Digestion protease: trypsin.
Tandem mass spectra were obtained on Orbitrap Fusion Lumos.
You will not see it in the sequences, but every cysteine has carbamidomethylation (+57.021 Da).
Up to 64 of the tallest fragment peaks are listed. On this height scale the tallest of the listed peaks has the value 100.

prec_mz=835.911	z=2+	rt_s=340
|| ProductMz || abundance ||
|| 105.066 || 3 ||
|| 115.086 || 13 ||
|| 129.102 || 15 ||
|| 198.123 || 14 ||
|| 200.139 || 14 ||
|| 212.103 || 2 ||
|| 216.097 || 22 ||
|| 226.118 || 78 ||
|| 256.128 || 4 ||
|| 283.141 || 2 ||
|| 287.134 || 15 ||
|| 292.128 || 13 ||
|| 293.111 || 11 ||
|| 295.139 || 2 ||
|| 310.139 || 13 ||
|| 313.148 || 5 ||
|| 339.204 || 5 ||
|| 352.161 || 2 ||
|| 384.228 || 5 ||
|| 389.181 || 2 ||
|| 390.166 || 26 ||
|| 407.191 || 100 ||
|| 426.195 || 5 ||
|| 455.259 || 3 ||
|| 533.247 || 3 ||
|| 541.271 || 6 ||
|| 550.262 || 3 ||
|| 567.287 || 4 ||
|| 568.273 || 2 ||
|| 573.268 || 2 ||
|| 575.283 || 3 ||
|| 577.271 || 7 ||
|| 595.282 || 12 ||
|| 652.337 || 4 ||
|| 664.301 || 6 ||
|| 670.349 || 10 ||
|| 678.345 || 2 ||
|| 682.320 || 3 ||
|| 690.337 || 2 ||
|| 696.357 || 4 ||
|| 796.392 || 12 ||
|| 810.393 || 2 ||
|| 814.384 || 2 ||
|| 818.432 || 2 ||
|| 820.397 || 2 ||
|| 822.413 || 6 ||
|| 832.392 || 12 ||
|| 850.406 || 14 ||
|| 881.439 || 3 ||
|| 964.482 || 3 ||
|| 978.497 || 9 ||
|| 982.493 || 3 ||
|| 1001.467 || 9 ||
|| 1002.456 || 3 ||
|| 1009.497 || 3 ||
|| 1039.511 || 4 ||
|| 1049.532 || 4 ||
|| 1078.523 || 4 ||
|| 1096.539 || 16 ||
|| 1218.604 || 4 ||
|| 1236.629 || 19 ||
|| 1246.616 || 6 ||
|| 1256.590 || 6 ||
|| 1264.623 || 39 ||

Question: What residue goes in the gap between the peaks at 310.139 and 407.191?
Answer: The residue matching the gap of 97.052 is proline (P), residue mass 97.053.

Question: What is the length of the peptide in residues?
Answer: It has 18 residues.

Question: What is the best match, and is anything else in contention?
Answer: SQAKPGTPGGTGGPAPQY
Reliability: near certain

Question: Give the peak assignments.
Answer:
198.123  internal PQ-CO
200.139  internal AK
212.103  internal PGG
216.097  b2
226.118  internal PQ
256.128  internal PGT
283.141  internal GGPA
287.134  b3
292.128  y2-H2O
293.111  y2-NH3
310.139  y2
313.148  internal GTPG
389.181  y3-H2O
390.166  y3-NH3
407.191  y3
575.283  y5
652.337  b7-H2O
670.349  b7
881.439  b10
964.482  b11-H2O
982.493  b11
1001.467  y11
1039.511  b12
1078.523  b13-H2O
1096.539  b13
1236.629  a15
1246.616  b15-H2O
1256.590  y14
1264.623  b15

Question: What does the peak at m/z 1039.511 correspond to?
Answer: The m/z 1039.511 peak is b12, meaning the first 12 residues (SQAKPGTPGGTG), charge 1+.